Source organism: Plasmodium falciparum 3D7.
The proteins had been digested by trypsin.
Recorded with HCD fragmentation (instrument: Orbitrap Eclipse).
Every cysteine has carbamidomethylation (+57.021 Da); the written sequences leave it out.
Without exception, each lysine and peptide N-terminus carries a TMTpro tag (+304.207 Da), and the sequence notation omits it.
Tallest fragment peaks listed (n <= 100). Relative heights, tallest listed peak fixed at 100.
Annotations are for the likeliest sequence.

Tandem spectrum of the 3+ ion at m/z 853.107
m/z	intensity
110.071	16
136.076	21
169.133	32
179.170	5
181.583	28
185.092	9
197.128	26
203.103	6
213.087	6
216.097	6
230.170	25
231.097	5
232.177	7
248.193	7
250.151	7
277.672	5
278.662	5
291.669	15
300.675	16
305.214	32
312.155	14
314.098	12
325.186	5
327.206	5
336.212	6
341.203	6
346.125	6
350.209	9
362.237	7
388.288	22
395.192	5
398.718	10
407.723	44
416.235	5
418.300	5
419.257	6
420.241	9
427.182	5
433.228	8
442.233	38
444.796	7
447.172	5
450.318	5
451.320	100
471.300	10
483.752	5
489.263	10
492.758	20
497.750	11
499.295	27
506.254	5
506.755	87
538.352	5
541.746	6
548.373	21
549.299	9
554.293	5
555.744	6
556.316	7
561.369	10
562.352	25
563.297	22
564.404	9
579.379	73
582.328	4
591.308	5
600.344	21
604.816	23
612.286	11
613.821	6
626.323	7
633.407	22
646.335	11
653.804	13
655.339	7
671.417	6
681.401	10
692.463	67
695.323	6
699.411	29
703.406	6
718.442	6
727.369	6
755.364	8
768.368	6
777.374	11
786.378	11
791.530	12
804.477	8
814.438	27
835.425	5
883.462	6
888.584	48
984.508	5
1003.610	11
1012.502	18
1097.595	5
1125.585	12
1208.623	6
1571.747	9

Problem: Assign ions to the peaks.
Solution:
451.32 → y1
506.76 → b7-H3PO4^2
579.38 → y2
692.46 → y3
888.58 → y5
407.72 → b5^2
442.23 → b6-H3PO4^2
305.21 → cleaved tag
169.13 → PV-CO internal
699.41 → b4
499.30 → b2
814.44 → b5
197.13 → PV internal
562.35 → y2-NH3
563.30 → b8-H3PO4^2
600.34 → b3
1012.50 → b7-H3PO4
300.68 → b3^2
110.07 → Imm-H
291.67 → b3-H2O^2
312.16 → DPV internal
653.80 → b9-H2O^2
791.53 → y4
1125.59 → b8-H3PO4
786.38 → b12-H3PO4^2
612.29 → b8^2
1003.61 → y6
681.40 → b4-H2O
398.72 → b5-H2O^2
471.30 → a2
561.37 → y2-H2O
350.21 → b4^2
1571.75 → b12-H3PO4
185.09 → DP-CO internal
362.24 → b1
250.15 → b2^2
444.80 → y5^2
671.42 → a4
213.09 → DP internal
883.46 → b6-H3PO4
346.13 → TED internal
341.20 → b4-H2O^2
555.74 → b7^2
203.10 → TT internal
613.82 → b9-H3PO4^2
447.17 → TTED internal
231.10 → TE internal
582.33 → b3-H2O

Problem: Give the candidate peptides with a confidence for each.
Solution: GHTVDS(ph)ELTTEDPVIQK - 0.99

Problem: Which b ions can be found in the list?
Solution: b1, b2, b3, b4, b5, b7 and b8.

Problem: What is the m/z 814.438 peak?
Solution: m/z 814.438 = b5; the first 5 residues (GHTVD), charge 1+.

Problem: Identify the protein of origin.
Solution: Uncharacterized protein (PF3D7_0108300, Q8I259), residues 1212 to 1228.

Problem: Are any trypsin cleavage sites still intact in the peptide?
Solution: No.